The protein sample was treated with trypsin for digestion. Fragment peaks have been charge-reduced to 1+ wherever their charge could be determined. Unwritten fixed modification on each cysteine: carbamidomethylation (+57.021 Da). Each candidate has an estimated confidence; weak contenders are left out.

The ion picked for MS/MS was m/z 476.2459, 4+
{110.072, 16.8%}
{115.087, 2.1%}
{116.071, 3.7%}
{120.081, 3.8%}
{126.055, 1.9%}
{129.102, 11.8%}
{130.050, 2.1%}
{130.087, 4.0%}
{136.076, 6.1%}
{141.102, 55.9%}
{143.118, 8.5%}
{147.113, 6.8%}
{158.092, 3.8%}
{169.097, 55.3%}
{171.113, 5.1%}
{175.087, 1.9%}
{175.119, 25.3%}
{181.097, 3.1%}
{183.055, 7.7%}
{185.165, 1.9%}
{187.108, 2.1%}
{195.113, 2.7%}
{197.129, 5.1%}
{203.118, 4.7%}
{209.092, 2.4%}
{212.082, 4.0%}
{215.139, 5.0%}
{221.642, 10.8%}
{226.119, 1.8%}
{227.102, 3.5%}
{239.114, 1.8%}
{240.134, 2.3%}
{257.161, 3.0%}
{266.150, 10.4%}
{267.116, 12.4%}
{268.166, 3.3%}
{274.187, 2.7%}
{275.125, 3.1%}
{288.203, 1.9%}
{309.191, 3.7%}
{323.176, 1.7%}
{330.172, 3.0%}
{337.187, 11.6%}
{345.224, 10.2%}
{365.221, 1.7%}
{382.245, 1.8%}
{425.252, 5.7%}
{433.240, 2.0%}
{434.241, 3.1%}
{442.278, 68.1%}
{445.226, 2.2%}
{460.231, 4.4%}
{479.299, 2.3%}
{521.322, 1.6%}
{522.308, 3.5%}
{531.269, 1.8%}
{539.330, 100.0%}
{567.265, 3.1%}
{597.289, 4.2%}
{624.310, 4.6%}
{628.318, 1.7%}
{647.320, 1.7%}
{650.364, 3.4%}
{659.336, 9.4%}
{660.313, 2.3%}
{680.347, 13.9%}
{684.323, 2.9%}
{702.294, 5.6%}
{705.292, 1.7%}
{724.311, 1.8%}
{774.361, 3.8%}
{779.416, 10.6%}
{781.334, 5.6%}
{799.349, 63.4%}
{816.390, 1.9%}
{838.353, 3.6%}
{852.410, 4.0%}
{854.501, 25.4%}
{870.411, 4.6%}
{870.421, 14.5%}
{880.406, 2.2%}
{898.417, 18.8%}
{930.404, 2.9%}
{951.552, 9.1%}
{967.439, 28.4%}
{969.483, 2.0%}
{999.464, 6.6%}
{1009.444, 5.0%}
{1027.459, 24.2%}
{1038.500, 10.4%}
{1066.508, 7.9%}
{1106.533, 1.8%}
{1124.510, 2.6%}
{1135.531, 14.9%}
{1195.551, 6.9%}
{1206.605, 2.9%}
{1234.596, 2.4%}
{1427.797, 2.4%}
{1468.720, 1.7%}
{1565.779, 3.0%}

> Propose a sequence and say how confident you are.
#1 PAPAPPQHHSDVEPPAVR (very strong, 99%)

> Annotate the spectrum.
y1 = 175.12, y2 = 274.19, y3 = 345.22, y4 = 442.28, y4²⁺ = 221.64, y5 = 539.33, y13 = 1468.72, y14 = 1565.78, b2 = 169.10, b3 = 266.15, b4 = 337.19, b5 = 434.24, b11 = 1135.53, b12 = 1234.60, y1-NH3 = 158.09, y2-NH3 = 257.16, y4-NH3 = 425.25, y5-NH3 = 522.31, y6-H2O = 650.36, a2 = 141.10, a4 = 309.19, a12 = 1206.61, internal AV-CO = 143.12, internal AV = 171.11, internal PP = 195.11, internal EP-H2O = 209.09, internal PQ = 226.12, internal EP = 227.10, internal APA = 240.13, internal PAV = 268.17, internal HH = 275.13, internal PPAV = 365.22, internal PPQH = 460.23, internal PPQHH = 597.29, internal PAPPQH = 628.32, internal PPQHHS = 684.32, internal PQHHSD = 702.29, H immonium = 110.07

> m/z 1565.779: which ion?
m/z 1565.779 is due to y14, that is, the last 14 residues (PPQHHSDVEPPAVR), charge 1+.